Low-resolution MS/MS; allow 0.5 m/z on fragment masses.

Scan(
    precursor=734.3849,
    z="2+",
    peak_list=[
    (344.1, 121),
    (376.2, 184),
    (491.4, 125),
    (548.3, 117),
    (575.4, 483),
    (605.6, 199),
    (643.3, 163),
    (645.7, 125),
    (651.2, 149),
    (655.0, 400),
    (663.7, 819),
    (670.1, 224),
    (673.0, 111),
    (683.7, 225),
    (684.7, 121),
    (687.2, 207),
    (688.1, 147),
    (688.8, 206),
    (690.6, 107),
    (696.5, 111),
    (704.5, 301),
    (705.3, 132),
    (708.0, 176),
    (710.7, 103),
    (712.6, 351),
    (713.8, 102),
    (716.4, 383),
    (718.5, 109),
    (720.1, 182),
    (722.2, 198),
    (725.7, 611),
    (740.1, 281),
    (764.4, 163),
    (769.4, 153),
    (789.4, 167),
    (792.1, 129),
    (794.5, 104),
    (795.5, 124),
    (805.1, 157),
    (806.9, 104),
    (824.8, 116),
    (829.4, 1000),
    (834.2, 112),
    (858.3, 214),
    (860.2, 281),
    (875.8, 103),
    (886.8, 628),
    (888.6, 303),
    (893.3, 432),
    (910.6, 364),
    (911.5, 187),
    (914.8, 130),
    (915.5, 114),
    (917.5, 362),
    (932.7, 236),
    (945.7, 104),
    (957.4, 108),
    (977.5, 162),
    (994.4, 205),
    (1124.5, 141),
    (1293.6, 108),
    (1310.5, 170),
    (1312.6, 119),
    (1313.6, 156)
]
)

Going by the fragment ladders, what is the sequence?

Precursor at m/z 734.3849 and 2+, hence neutral mass 1466.755 Da.

The y series is read from the C-terminus and starts from water plus a proton (19.018):
y 575.4: +556.4 = residues not identified by this step
y 704.5: +129.1 = E
y 977.5: +273.0 = possibly C(+57.02) + L/I, or S + W
y 1124.5: +147.0 = F
Spacing between the final y ion and MH+: 343.3 = N with the terminal +229.16

We read the b series from the N-terminus, starting from a proton (1.007):
b1 344.1: +343.1 = N with the terminal +229.16
b2 491.4: +147.3 = F
b3 651.2: +159.8 = C(+57.02)
b4 764.4: +113.2 = L/I
b5 893.3: +128.9 = E
b6 994.4: +101.1 = T
b8 1293.6: +299.2 = possibly L/I + W
Delta mass, final b ion to full peptide (MH+ minus water): 156.2 = R

Putting the steps together: [TMT6plex]-NFC[Carbamidomethyl]LET<gap 299.2>R. This is not a full sequence. Each L may be isoleucine.

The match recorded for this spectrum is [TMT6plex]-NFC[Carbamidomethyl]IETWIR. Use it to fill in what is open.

299.2 = WI (calculated 299.163)
Peptide mass: 1466.754 Da (calculated).

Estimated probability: 99%
Fragment annotation: 725.7 -> precursor-H2O++ | 575.4 -> y4 | 893.3 -> b5 | 704.5 -> y5 | 994.4 -> b6 | 764.4 -> b4 | 977.5 -> y7 | 651.2 -> b3 | 1124.5 -> y8 | 705.3 -> y5 13C | 491.4 -> b2 | 344.1 -> b1 | 1293.6 -> b8